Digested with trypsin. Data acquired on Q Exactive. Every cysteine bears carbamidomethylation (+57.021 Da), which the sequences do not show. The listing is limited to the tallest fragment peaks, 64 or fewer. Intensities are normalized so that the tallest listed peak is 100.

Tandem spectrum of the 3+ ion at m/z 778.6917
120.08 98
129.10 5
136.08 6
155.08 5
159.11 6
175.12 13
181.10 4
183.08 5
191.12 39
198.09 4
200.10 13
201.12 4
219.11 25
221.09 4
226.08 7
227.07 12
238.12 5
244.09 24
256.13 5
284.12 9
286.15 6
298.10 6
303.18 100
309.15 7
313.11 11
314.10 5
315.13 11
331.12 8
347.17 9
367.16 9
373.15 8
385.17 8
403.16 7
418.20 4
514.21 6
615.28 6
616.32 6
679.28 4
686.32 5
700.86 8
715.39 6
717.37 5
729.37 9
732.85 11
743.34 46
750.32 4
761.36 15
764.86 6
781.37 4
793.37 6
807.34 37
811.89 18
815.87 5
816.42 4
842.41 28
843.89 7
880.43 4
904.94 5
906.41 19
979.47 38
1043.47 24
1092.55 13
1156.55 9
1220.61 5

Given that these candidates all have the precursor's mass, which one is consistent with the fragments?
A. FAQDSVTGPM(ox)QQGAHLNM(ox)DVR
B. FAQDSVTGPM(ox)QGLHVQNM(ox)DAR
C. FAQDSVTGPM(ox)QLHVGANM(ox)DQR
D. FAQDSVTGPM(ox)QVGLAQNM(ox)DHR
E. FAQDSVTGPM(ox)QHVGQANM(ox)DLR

C - FAQDSVTGPM(ox)QLHVGANM(ox)DQR.

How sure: 99%
Interpreted peaks: 120.08 imm(F) | 155.08 internal GP | 175.12 y1 | 191.12 a2 | 200.10 internal AQ | 201.12 internal VT | 219.11 b2 | 238.12 internal TGP-H2O | 244.09 internal QD | 256.13 internal TGP | 286.15 y2-NH3 | 303.18 y2 | 313.11 internal QDS-H2O | 315.13 internal AQD | 331.12 internal QDS | 347.17 b3 | 373.15 internal PM(ox)Q | 418.20 y3 | 615.28 y5-CH4SO | 679.28 y5 | 686.32 y6-CH4SO | 732.85 y13-CH4SO++ | 743.34 y7-CH4SO | 750.32 y6 | 761.36 y14-CH4SO++ | 764.86 y13++ | 793.37 y14++ | 807.34 y7 | 811.89 y15-CH4SO++ | 842.41 y8-CH4SO | 843.89 y15++ | 906.41 y8 | 979.47 y9-CH4SO | 1043.47 y9 | 1092.55 y10-CH4SO | 1156.55 y10 | 1220.61 y11-CH4SO